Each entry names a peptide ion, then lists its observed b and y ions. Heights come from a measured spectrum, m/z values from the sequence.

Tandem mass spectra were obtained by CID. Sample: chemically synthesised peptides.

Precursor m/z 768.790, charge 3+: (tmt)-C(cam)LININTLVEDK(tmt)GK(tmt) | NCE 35
x=376.28 y=9 = y1,
x=390.20 y=17 = b1,
x=395.78 y=100 = y3²⁺,
x=433.30 y=20 = y2,
x=453.29 y=20 = y4²⁺,
x=503.28 y=21 = b2,
x=517.82 y=17 = y5²⁺,
x=567.35 y=14 = y6²⁺,
x=616.37 y=26 = b3,
x=623.89 y=7 = y7²⁺,
x=674.42 y=14 = y8²⁺,
x=730.41 y=28 = b4,
x=731.44 y=31 = y9²⁺,
x=787.98 y=11 = y10²⁺,
x=790.56 y=15 = y3,
x=843.50 y=20 = b5,
x=845.00 y=43 = y11²⁺,
x=901.54 y=34 = y12²⁺,
x=905.58 y=9 = y4,
x=936.54 y=12 = b12²⁺,
x=957.54 y=18 = b6,
x=958.09 y=26 = y13²⁺,
x=965.05 y=8 = b13²⁺,
x=1034.62 y=19 = y5,
x=1058.59 y=6 = b7,
x=1133.69 y=12 = y6,
x=1171.67 y=6 = b8,
x=1246.78 y=3 = y7,
x=1270.74 y=7 = b9,
x=1347.82 y=2 = y8,
x=1399.78 y=7 = b10,
x=1461.87 y=2 = y9,
x=1514.81 y=29 = b11

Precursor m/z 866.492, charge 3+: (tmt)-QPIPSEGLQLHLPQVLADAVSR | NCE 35
x=358.23 y=6 = b1,
x=432.26 y=9 = y4,
x=455.28 y=1 = b2,
x=528.30 y=1 = y10²⁺,
x=547.28 y=2 = y5,
x=568.37 y=17 = b3,
x=584.84 y=2 = y11²⁺,
x=618.32 y=3 = y6,
x=709.91 y=3 = y13²⁺,
x=715.40 y=54 = b11²⁺,
x=731.40 y=5 = y7,
x=752.45 y=2 = b5,
x=771.95 y=44 = b12²⁺,
x=773.94 y=2 = y14²⁺,
x=820.47 y=1 = b13²⁺,
x=830.47 y=7 = y8,
x=881.49 y=6 = b6,
x=884.50 y=4 = b14²⁺,
x=934.04 y=4 = b15²⁺,
x=938.51 y=9 = b7,
x=958.53 y=2 = y9,
x=967.03 y=1 = y18²⁺,
x=990.58 y=4 = b16²⁺,
x=1026.10 y=2 = b17²⁺,
x=1051.60 y=5 = b8,
x=1055.58 y=100 = y10,
x=1083.61 y=14 = b18²⁺,
x=1120.62 y=19 = y21²⁺,
x=1168.67 y=20 = y11,
x=1179.66 y=8 = b9,
x=1212.18 y=2 = b21²⁺,
x=1292.74 y=20 = b10,
x=1305.73 y=9 = y12,
x=1418.81 y=2 = y13,
x=1429.80 y=1 = b11,
x=1542.88 y=2 = b12

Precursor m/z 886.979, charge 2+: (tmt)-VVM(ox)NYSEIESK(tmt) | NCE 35
x=329.24 y=54 = b1,
x=376.28 y=35 = y1,
x=428.31 y=67 = b2,
x=461.26 y=3 = y6²⁺,
x=463.31 y=100 = y2,
x=575.34 y=19 = b3,
x=592.35 y=60 = y3,
x=599.81 y=1 = y8²⁺,
x=689.39 y=18 = b4,
x=705.43 y=72 = y4,
x=834.48 y=38 = y5,
x=852.45 y=28 = b5,
x=921.51 y=68 = y6,
x=939.48 y=9 = b6,
x=1068.52 y=30 = b7,
x=1084.57 y=31 = y7,
x=1181.61 y=33 = b8,
x=1198.62 y=58 = y8,
x=1310.65 y=65 = b9,
x=1345.65 y=38 = y9,
x=1397.68 y=13 = b10,
x=1444.72 y=68 = y10

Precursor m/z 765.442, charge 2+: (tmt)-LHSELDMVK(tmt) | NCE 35
x=343.25 y=29 = b1,
x=376.28 y=50 = y1,
x=462.75 y=2 = b6²⁺,
x=475.34 y=16 = y2,
x=480.31 y=22 = b2,
x=567.35 y=10 = b3,
x=594.32 y=20 = y8²⁺,
x=606.38 y=100 = y3,
x=696.39 y=27 = b4,
x=721.41 y=22 = y4,
x=809.47 y=16 = b5,
x=834.50 y=25 = y5,
x=924.50 y=86 = b6,
x=963.54 y=14 = y6,
x=1050.57 y=39 = y7,
x=1055.54 y=11 = b7,
x=1154.61 y=26 = b8,
x=1187.63 y=42 = y8

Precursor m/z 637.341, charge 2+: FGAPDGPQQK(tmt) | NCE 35
x=276.13 y=3 = b3,
x=376.28 y=8 = y1,
x=393.74 y=2 = y5²⁺,
x=488.21 y=6 = b5,
x=499.78 y=100 = y7²⁺,
x=504.33 y=4 = y2,
x=535.30 y=10 = y8²⁺,
x=545.24 y=2 = b6,
x=563.81 y=1 = y9²⁺,
x=729.45 y=7 = y4,
x=770.35 y=1 = b8,
x=786.47 y=15 = y5,
x=898.41 y=2 = b9,
x=901.49 y=2 = y6,
x=998.55 y=3 = y7

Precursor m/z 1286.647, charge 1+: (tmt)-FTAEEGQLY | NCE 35
x=377.24 y=3 = b1,
x=478.29 y=6 = b2,
x=549.32 y=9 = b3,
x=678.37 y=27 = b4,
x=807.41 y=37 = b5,
x=864.43 y=16 = b6,
x=992.49 y=96 = b7,
x=1105.57 y=100 = b8

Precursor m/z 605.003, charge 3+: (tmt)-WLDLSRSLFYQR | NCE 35
x=416.25 y=4 = b1,
x=466.24 y=6 = y3,
x=500.79 y=9 = b6²⁺,
x=529.33 y=6 = b2,
x=544.31 y=2 = b7²⁺,
x=613.31 y=9 = y4,
x=644.36 y=100 = b3,
x=674.38 y=13 = b9²⁺,
x=699.38 y=6 = y11²⁺,
x=726.39 y=4 = y5,
x=755.92 y=9 = b10²⁺,
x=757.44 y=6 = b4,
x=813.43 y=13 = y6,
x=819.95 y=15 = b11²⁺,
x=844.48 y=4 = b5

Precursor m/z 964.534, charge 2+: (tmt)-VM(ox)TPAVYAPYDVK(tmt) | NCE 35
x=329.24 y=13 = b1,
x=376.28 y=28 = y1,
x=475.34 y=100 = y2,
x=476.27 y=22 = b2,
x=577.32 y=20 = b3,
x=590.37 y=11 = y3,
x=676.38 y=1 = y10²⁺,
x=745.41 y=10 = b5,
x=753.43 y=4 = y4,
x=800.42 y=2 = y12²⁺,
x=844.48 y=30 = b6,
x=850.49 y=76 = y5,
x=921.52 y=39 = y6,
x=1007.54 y=25 = b7,
x=1078.58 y=41 = b8,
x=1084.59 y=49 = y7,
x=1183.66 y=11 = y8,
x=1254.69 y=5 = y9,
x=1338.70 y=5 = b10,
x=1351.75 y=73 = y10,
x=1452.79 y=17 = y11,
x=1453.72 y=74 = b11,
x=1552.79 y=12 = b12,
x=1599.83 y=10 = y12